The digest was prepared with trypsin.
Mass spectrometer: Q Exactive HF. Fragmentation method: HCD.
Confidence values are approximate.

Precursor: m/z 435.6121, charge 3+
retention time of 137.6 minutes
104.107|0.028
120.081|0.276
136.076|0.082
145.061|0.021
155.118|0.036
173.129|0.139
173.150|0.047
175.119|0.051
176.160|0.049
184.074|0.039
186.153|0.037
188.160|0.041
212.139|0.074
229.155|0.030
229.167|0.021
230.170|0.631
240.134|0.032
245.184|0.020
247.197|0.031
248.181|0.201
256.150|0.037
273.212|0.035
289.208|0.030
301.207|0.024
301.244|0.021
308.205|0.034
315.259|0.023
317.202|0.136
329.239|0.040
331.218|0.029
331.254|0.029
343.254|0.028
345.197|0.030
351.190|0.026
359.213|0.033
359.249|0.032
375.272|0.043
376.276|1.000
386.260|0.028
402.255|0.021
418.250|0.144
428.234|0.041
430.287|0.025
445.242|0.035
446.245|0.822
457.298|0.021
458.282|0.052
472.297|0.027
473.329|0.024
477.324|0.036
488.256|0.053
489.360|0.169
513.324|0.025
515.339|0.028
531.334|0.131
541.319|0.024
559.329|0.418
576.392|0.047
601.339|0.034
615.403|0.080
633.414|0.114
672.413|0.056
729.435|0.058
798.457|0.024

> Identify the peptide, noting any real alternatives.
[TMT6plex]-SEILGSLK[TMT6plex], very high, 99%

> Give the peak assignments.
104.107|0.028 ?
120.081|0.276 ?
136.076|0.082 ?
145.061|0.021 GS internal
155.118|0.036 ?
173.129|0.139 ?
173.150|0.047 ?
175.119|0.051 ?
176.160|0.049 ?
184.074|0.039 ?
186.153|0.037 ?
188.160|0.041 ?
212.139|0.074 ?
229.155|0.030 ?
229.167|0.021 ?
230.170|0.631 whole tag
240.134|0.032 ?
245.184|0.020 y2++
247.197|0.031 ?
248.181|0.201 ?
256.150|0.037 ?
273.212|0.035 ?
289.208|0.030 a1
301.207|0.024 ?
301.244|0.021 ?
308.205|0.034 y4-H2O++
315.259|0.023 ?
317.202|0.136 b1
329.239|0.040 ?
331.218|0.029 ?
331.254|0.029 ?
343.254|0.028 ?
345.197|0.030 ?
351.190|0.026 ?
359.213|0.033 ?
359.249|0.032 y1-NH3
375.272|0.043 ?
376.276|1.000 y1
386.260|0.028 ?
402.255|0.021 ?
418.250|0.144 a2
428.234|0.041 b2-H2O
430.287|0.025 ?
445.242|0.035 ?
446.245|0.822 b2
457.298|0.021 ?
458.282|0.052 ?
472.297|0.027 ?
473.329|0.024 ?
477.324|0.036 ?
488.256|0.053 ?
489.360|0.169 y2
513.324|0.025 ?
515.339|0.028 ?
531.334|0.131 a3
541.319|0.024 b3-H2O
559.329|0.418 b3
576.392|0.047 y3
601.339|0.034 ?
615.403|0.080 y4-H2O
633.414|0.114 y4
672.413|0.056 b4
729.435|0.058 b5
798.457|0.024 b6-H2O

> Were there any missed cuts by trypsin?
None.

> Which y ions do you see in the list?
y1, y2, y3 and y4.